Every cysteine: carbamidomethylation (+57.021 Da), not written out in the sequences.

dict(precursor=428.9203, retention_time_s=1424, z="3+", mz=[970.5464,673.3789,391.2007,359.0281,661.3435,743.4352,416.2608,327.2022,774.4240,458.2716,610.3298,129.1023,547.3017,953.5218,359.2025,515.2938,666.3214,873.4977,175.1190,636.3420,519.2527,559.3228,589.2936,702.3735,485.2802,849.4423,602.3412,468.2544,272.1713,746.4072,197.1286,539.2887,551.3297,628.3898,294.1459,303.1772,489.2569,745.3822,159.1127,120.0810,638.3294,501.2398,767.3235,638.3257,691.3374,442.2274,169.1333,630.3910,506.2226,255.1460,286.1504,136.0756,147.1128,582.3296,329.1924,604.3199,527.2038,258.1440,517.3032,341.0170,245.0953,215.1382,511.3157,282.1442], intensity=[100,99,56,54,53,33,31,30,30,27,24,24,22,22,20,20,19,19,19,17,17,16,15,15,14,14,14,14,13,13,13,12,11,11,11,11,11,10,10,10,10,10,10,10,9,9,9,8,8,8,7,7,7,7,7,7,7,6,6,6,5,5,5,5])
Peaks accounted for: y1 at 175.1190, y2 at 303.1772, y3 at 416.2608, y4 at 547.3017, y5 at 661.3435, y6 at 774.4240, y7 at 873.4977, y8 at 970.5464, b5 at 511.3157, y2-NH3 at 286.1504, y8-NH3 at 953.5218, a2 at 159.1127, internal VLN at 327.2022
Sequence: VSKPVLNMLQR (confidence 99%)
Modifications: none; Formula: C56H101N17O15S; Monoisotopic mass: 1283.7384 Da; Intensity explained: 31%; Cleavages seen: 8 of 10; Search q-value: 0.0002; Source protein: 60S ribosomal protein L7 (CHLRE_12g537800v5, A0A2K3D598); Position in protein: 116-126; Measured neutral mass: 1283.739 Da

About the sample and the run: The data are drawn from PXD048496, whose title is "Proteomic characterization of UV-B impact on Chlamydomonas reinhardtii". The sample was sourced from Chlamydomonas reinhardtii. Recorded for this sample: material: cells, membrane-enriched pellet; treatment: UV-B; time: 16 h; medium: High Salt Medium. Digestion enzyme: trypsin. The instrument in this experiment was Q Exactive HF.